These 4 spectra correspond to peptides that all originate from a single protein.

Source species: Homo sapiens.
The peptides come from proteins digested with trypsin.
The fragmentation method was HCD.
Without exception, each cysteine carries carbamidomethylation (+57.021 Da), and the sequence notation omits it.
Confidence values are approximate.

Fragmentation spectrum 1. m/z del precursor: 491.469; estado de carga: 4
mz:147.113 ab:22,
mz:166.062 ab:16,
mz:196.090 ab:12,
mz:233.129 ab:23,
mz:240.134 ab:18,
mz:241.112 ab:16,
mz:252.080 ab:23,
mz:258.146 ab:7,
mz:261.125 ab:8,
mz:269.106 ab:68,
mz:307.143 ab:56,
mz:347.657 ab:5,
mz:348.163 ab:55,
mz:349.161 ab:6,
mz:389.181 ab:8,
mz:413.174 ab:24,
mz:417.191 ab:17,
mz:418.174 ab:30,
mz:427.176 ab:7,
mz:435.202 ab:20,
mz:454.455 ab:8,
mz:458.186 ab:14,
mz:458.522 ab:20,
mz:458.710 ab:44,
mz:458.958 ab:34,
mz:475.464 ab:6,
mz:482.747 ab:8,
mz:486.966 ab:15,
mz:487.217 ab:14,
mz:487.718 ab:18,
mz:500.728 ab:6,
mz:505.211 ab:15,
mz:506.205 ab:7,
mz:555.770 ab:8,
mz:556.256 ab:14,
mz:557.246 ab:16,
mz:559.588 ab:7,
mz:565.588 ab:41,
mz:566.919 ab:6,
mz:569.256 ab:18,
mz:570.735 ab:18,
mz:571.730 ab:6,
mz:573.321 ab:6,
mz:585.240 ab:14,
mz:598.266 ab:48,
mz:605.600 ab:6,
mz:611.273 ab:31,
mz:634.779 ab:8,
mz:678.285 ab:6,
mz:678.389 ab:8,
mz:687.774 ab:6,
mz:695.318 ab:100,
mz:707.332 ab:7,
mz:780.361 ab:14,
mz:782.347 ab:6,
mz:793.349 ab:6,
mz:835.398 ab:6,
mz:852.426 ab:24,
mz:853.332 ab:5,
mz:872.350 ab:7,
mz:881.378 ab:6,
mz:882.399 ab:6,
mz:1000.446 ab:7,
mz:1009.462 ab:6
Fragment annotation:
147.113  y1 +K
307.143  y2 +C
435.202  y3 +Q
598.266  y4 +Y
695.318  y5 +P
348.163  y5^2
1009.462  y8 +GEK
555.770  y9^2 +T
782.347  y12^2 +RCH
565.588  y13^3 +M
611.273  y14^3 +H
458.710  y14^4
269.106  b2 +MH
556.256  b4 +MR
853.332  b6 +CH
427.176  b6^2
506.205  b8^2 +TG
570.735  b9^2 +E
634.779  b10^2 +K
417.191  y3-18
418.174  y3-17
678.285  y5-17
241.112  a2
486.966  p-18^4
487.217  p-17^4
233.129  internal PY-28
240.134  internal EK-18
258.146  internal EK
261.125  internal PY
389.181  internal PYQ
585.240  internal HMRC
458.958  y14^4 13C
Rank 1: MHMRCHTGEKPYQCK (confidence 99%)

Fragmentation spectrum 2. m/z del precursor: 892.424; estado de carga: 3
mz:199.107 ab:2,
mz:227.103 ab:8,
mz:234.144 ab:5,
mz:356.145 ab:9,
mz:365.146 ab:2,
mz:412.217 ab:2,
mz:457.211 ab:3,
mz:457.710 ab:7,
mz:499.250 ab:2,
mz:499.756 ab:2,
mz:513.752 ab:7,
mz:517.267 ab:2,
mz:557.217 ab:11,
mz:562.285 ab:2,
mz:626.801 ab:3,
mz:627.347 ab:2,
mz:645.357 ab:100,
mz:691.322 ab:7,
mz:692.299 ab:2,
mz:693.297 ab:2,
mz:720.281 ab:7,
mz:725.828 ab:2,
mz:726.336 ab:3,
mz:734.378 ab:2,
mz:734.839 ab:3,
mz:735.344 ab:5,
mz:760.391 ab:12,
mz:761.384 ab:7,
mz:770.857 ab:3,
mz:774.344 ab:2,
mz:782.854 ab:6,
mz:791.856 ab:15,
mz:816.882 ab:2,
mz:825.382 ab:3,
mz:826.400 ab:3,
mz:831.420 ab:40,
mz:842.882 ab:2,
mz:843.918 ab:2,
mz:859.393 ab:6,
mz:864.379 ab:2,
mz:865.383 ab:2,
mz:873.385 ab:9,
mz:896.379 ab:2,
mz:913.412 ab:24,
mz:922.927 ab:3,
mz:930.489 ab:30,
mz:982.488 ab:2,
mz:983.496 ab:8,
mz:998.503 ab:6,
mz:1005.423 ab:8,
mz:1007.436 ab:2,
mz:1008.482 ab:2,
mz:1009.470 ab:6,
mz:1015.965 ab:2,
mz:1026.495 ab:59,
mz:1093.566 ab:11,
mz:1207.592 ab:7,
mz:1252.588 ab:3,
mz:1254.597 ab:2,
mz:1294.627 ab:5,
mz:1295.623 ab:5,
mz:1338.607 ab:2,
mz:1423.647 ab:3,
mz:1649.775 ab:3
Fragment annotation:
234.144  y2 +SK
645.357  y7
760.391  y8 +D
831.420  y9 +A
930.489  y10 +V
1093.566  y11 +Y
1207.592  y12 +N
1294.627  y13 +S
1423.647  y14 +E
1649.775  y16 +PE
825.382  y16^2
913.412  b8
457.211  b8^2
1026.495  b9 +I
513.752  b9^2
562.285  b10^2 +P
1252.588  b11 +E
626.801  b11^2
691.322  b12^2 +E
734.839  b13^2 +S
791.856  b14^2 +N
873.385  b15^2 +Y
922.927  b16^2 +V
1015.965  b18^2 +AD
627.347  y7-18
816.882  y16-17^2
896.379  b8-17
1008.482  b9-18
1009.470  b9-17
725.828  b13-18^2
726.336  b13-17^2
782.854  b14-18^2
864.379  b15-18^2
1007.436  b18-17^2
998.503  a9
199.107  internal PE-28
227.103  internal PE
356.145  internal PEE
365.146  internal SNY
412.217  internal PGGSL
499.250  internal PGGSLS
557.217  internal PEESN
720.281  internal PEESNY
735.344  b13^2 13C
1295.623  y13 13C
Rank 1: (+43.01)-TTSHTRGEIPEESNYVADPGGSLSK (confidence 99%)

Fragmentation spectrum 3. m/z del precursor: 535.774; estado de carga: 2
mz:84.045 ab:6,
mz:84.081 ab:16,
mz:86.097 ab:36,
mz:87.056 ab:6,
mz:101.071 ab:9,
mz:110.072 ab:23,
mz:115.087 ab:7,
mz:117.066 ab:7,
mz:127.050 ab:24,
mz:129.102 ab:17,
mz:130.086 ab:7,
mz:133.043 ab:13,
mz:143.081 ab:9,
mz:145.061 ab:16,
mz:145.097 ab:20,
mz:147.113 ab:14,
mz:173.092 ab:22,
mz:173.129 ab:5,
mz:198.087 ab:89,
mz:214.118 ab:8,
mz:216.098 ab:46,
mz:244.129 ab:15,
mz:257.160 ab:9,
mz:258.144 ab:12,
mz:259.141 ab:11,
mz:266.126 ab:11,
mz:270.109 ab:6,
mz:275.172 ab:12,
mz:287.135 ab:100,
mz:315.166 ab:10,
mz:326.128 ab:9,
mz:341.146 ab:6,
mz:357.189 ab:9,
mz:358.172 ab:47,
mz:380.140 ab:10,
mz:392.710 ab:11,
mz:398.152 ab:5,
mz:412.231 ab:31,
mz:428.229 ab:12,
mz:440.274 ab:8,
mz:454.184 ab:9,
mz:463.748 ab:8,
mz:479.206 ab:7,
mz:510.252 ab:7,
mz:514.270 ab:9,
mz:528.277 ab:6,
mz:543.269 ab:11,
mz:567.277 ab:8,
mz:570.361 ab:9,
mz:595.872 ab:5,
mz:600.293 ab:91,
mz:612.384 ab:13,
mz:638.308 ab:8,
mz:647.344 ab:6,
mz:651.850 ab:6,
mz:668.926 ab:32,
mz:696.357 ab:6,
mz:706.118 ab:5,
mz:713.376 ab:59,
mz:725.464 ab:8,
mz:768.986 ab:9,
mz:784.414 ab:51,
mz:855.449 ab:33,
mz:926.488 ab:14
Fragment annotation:
147.113  y1 +K
275.172  y2 +Q
412.231  y3 +H
543.269  y4 +M
600.293  y5 +G
713.376  y6 +L
357.189  y6^2
784.414  y7 +A
392.710  y7^2
855.449  y8 +A
428.229  y8^2
926.488  y9 +A
463.748  y9^2
145.061  b1 +(+43.01)-T
216.098  b2 +A
287.135  b3 +A
358.172  b4 +A
528.277  b6 +LG
129.102  y1-18
130.086  y1-17
257.160  y2-18
258.144  y2-17
696.357  y6-17
198.087  b2-18
117.066  a1
259.141  a3
115.087  internal AA-28
143.081  internal AA
214.118  internal AAA
266.126  internal HQ
326.128  internal GMH
454.184  internal GMHQ
84.045  immonium Q-17
84.081  immonium K-17
86.097  immonium L/I
101.071  immonium Q
110.072  immonium H
Rank 1: (+43.01)-TAAALGMHQK (confidence 99%)

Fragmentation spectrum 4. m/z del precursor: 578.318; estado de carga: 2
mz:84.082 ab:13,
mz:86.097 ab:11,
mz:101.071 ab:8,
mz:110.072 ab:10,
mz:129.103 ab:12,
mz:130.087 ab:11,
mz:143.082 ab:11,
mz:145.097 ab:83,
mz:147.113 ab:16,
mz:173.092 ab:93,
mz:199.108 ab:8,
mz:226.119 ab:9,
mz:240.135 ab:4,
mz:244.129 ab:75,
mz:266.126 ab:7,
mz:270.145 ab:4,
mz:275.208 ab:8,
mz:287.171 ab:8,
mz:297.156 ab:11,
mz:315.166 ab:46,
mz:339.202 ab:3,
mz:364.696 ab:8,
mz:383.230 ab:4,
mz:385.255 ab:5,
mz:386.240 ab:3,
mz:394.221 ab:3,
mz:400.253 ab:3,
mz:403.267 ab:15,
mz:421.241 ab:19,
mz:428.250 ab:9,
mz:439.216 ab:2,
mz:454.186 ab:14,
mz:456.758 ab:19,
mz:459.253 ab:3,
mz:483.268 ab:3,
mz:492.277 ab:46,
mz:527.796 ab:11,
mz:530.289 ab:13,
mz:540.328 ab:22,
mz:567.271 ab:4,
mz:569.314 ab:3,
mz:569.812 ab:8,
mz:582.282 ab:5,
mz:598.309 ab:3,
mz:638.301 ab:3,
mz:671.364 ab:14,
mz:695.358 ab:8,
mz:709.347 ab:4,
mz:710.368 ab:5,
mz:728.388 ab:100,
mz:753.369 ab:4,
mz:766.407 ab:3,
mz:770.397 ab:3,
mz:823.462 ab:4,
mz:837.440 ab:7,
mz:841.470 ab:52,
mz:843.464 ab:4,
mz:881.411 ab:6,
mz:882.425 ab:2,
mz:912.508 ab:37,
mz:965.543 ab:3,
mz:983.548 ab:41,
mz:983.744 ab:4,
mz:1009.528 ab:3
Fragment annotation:
147.113  y1 +K
275.208  y2 +K
403.267  y3 +Q
540.328  y4 +H
671.364  y5 +M
728.388  y6 +G
364.696  y6^2
841.470  y7 +L
421.241  y7^2
912.508  y8 +A
456.758  y8^2
983.548  y9 +A
492.277  y9^2
527.796  y10^2 +A
173.092  b2 +TA
244.129  b3 +A
315.166  b4 +A
428.250  b5 +L
753.369  b8 +GMH
1009.528  b10 +QK
129.103  y1-18
130.087  y1-17
385.255  y3-18
386.240  y3-17
226.119  b3-18
297.156  b4-18
598.309  b7-18
145.097  a2
287.171  a4
400.253  a5
569.314  p-18^2
569.812  p-17^2
143.082  internal AA
266.126  internal HQ
394.221  internal HQK
439.216  internal LGMH
454.186  internal GMHQ
84.082  immonium K-17
86.097  immonium L/I
101.071  immonium Q
110.072  immonium H
Rank 1: TAAALGMHQKK (confidence 99%)

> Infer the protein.
Zinc finger and BTB domain-containing protein 38 (ZBTB38, Q8NAP3).

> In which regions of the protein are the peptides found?
TTSHTRGEIPEESNYVADPGGSLSK (780-804), MHMRCHTGEKPYQCK (1027-1041), TAAALGMHQK (1136-1145), TAAALGMHQKK (1136-1146).

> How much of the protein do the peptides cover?
4% of the protein: 51 of 1195 residues.